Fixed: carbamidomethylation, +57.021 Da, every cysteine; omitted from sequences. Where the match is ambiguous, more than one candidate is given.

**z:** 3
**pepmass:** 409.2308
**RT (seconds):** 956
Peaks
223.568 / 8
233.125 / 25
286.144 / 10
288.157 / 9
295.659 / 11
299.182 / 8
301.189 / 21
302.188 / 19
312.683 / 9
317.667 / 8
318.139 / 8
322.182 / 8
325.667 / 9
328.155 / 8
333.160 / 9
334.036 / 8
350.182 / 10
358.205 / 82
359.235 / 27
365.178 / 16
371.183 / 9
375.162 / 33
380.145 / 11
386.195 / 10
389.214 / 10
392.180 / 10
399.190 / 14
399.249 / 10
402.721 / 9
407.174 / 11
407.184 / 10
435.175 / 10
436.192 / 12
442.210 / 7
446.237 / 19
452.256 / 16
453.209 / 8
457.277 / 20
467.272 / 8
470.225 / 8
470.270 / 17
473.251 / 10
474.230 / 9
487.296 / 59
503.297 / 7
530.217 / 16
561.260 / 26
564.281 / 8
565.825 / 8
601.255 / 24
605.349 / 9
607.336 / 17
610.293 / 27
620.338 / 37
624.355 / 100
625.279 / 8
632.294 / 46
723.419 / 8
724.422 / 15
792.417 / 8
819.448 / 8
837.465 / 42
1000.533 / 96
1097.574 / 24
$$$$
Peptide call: KPYNVHQIAR (confidence 99%)
Molecular formula: C55H88N18O14; Theoretical neutral mass: 1224.6727 Da; Mass error: -1.8 ppm; Intensity explained: 38%; Cleavages seen: 7 of 9; Protein: histidine kinase (CCNA_03675, A0A0H3CCT3); Precursor neutral mass: 1224.671 Da
Ion assignments: y3 = 359.235, y4 = 487.296, y5 = 624.355, y5++ = 312.683, y6 = 723.419, y7 = 837.465, y8 = 1000.533, y9 = 1097.574, b3 = 389.214, y4-NH3 = 470.270, y5-NH3 = 607.336, int. PYN = 375.162, int. PYNV = 474.230

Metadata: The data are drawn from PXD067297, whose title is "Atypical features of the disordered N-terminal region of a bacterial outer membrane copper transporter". Sample organism: Caulobacter vibrioides NA1000. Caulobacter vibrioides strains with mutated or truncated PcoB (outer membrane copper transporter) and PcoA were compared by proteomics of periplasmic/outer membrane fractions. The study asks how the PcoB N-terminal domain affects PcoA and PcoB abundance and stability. Sample details: strain: NA1000; medium: PYE. Digest: trypsin. Instrument: timsTOF Pro.